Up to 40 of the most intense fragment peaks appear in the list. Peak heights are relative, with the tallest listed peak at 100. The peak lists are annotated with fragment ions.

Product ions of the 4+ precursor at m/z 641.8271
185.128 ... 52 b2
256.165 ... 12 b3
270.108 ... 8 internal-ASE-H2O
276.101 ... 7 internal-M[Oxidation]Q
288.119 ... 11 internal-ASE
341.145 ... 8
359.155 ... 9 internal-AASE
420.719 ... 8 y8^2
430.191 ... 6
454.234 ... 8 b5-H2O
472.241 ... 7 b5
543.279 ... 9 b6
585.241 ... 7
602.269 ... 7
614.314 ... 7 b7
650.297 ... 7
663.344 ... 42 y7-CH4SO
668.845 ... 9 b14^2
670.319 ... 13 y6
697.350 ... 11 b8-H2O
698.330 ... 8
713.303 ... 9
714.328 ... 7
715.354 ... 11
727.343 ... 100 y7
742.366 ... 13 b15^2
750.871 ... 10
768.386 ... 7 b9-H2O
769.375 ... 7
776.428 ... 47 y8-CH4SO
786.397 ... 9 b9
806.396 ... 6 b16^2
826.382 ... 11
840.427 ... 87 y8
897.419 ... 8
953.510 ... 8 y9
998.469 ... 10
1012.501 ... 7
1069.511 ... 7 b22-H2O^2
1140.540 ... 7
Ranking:
1) LAASEAATAITHQAM[Oxidation]QILGGM[Oxidation]GYVK (confidence 99%)
Mods: oxidation on M15 and oxidation on M21 | Calculated monoisotopic mass: 2563.2774 Da | Matched intensity: 79% | Bonds covered: 12 of 24 | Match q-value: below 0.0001 | Source protein: Short-chain specific acyl-CoA dehydrogenase, mitochondrial (ACADS, Q3ZBF6) | Residues: 350-374 | Neutral mass: 2563.279 Da | Order not fixed by the main ion series: L1-A2, S4-E5, T8-A9, I10-A14, G20-K25

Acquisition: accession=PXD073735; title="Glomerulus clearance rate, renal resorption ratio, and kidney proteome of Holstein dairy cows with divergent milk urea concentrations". This one is from Bos taurus. Sample conditions: strain: German Holstein; material: kidney cortex and medulla; medium: total mixed ration, 15% crude protein. Digestion protease: trypsin. Acquisition instrument: Q Exactive HF.